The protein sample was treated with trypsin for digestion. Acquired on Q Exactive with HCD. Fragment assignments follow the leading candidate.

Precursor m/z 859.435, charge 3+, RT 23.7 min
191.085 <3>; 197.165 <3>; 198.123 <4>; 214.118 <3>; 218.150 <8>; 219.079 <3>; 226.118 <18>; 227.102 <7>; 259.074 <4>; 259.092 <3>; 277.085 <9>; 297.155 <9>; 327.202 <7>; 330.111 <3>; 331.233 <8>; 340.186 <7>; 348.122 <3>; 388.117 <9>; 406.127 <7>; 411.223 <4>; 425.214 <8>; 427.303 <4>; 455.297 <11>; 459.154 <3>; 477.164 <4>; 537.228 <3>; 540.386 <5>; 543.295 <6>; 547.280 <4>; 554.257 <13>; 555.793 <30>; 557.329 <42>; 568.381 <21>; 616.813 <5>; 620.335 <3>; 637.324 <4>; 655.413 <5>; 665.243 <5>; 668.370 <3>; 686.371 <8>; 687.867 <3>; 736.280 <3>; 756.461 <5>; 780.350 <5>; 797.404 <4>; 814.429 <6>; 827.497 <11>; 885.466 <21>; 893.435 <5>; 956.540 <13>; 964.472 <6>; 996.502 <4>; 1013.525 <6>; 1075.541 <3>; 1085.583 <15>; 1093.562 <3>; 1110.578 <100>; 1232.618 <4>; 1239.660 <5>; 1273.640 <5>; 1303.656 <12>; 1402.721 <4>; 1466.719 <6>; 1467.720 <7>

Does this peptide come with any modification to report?
Yes, namely oxidation on M11.

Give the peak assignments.
218.150 is y2 +AK | 331.233 is y3 +L | 557.329 is y5 +PE | 686.371 is y6 +E | 814.429 is y7 +Q | 885.466 is y8 +A | 1013.525 is y9 +Q | 1110.578 is y10 +P | 555.793 is y10²⁺ | 1273.640 is y11 +Y | 637.324 is y11²⁺ | 455.297 is b4 | 568.381 is b5 +I | 655.413 is b6 +S | 756.461 is b7 +T | 827.497 is b8 +A | 956.540 is b9 +E | 1085.583 is b10 +E | 543.295 is b10²⁺ | 1232.618 is b11 +M(ox) | 616.813 is b11²⁺ | 1303.656 is b12 +A | 1466.719 is b13 +Y | 797.404 is y7-NH3 | 996.502 is y9-NH3 | 547.280 is y10-NH3²⁺ | 1239.660 is b12-CH4SO | 1402.721 is b13-CH4SO | 427.303 is a4 | 540.386 is a5 | 191.085 is internal-M(ox)A-CO | 198.123 is internal-PQ-CO | 214.118 is internal-NV | 219.079 is internal-M(ox)A | 226.118 is internal-PQ | 227.102 is internal-EP | 259.074 is internal-EM(ox)-H2O | 259.092 is internal-EE | 277.085 is internal-EM(ox) | 297.155 is internal-PQA | 327.202 is internal-INV | 330.111 is internal-EM(ox)A-H2O | 340.186 is internal-PEL | 348.122 is internal-EM(ox)A | 388.117 is internal-EEM(ox)-H2O | 406.127 is internal-EEM(ox) | 411.223 is internal-PELA | 425.214 is internal-PQAQ | 477.164 is internal-AEEM(ox) | 554.257 is internal-PQAQE | 1467.720 is b13 iso1

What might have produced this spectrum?
KINVISTAEEM(ox)AYPQAQEPELAK
Confidence: firm, 99%

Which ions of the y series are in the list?
y2, y3, y5, y6, y7, y8, y9, y10 and y11.

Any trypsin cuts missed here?
1 left uncut: after K1.

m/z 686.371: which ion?
The identity of the m/z 686.371 peak is y6: the last 6 residues (EPELAK), charge 1+.

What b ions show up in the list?
b4, b5, b6, b7, b8, b9, b10, b11, b12 and b13.